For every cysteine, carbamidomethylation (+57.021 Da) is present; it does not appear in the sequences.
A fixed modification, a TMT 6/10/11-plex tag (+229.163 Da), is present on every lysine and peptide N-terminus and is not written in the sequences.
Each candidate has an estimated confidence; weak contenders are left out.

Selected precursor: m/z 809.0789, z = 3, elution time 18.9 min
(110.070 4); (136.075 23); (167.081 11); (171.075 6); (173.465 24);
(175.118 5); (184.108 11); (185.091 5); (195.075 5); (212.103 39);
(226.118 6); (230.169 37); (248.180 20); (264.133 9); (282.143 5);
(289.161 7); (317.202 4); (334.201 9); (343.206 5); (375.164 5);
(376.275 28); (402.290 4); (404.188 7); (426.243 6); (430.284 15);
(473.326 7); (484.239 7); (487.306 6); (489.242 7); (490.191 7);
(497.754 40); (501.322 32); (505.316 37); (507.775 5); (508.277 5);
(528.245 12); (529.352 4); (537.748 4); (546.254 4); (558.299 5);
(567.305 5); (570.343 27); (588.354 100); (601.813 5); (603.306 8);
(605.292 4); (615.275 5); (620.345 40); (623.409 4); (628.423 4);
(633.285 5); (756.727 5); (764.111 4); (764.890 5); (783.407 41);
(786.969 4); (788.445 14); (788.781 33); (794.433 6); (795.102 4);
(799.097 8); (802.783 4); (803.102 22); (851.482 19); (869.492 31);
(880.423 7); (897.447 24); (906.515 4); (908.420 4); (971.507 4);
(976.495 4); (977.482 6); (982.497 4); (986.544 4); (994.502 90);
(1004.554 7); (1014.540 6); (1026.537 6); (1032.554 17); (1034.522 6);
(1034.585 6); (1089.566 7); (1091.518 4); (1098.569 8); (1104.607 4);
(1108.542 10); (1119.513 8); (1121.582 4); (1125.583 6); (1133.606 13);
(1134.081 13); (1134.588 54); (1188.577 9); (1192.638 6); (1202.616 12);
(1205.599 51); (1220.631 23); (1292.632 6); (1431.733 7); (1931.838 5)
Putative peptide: SIASPPSYTSPNPNYDEK
Conf.: 0.99
Precursor error: -2.7 ppm | Matched intensity: 68% | Backbone bonds with an ion: 15 of 17 | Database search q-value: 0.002 | From protein: Glucanase (CTHT_0050750, G0SD43) | Protein's organism: Chaetomium thermophilum | Neutral mass: 2424.215 Da | Order not shown by the fragments: P5-S7
Fragment annotation: b4+ = 588.35; y6+ = 994.50; y8+ = 1205.60; y4+ = 783.41; y6++ = 497.75; y3+ = 620.35; internal PN = 212.10; y2+ = 505.32; intact tag = 230.17; b3+ = 501.32; b7+ = 869.49; y1+ = 376.28; b4-H2O+ = 570.34; y5+ = 897.45; immonium Y = 136.08; b10+ = 1220.63; b7-H2O+ = 851.48; b8+ = 1032.55; b2+ = 430.28; b9+ = 1133.61; b10-H2O+ = 1202.62; internal PN-CO = 184.11; internal SP-H2O = 167.08; y7+ = 1108.54; y8-NH3+ = 1188.58; internal SPP-H2O = 264.13; y8++ = 603.31; a8+ = 1004.55; a3+ = 473.33; internal PNYD = 490.19; y6-NH3++ = 489.24; b12+ = 1431.73; y5-NH3+ = 880.42; a10+ = 1192.64; y6-NH3+ = 977.48; y9+ = 1292.63; y2-H2O+ = 487.31; b8-H2O+ = 1014.54; internal PPSYTS = 633.29; internal SPP = 282.14; internal SP = 185.09; internal PNY = 375.16; internal PPSYT = 546.25; b1+ = 317.20; y6-H2O+ = 976.50; y7-NH3+ = 1091.52; a2+ = 402.29

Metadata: The sample analysed here came from Thermochaetoides thermophila. Sample details: strain: CGMCC 3.17990; material: mycelium; medium: CCM medium; time: 3 days growth; temperature: 30, 50 and 55 °C mixed in one TMT set; fraction: 16. The peptides come from proteins digested with trypsin. Instrument: Q Exactive Plus, HCD.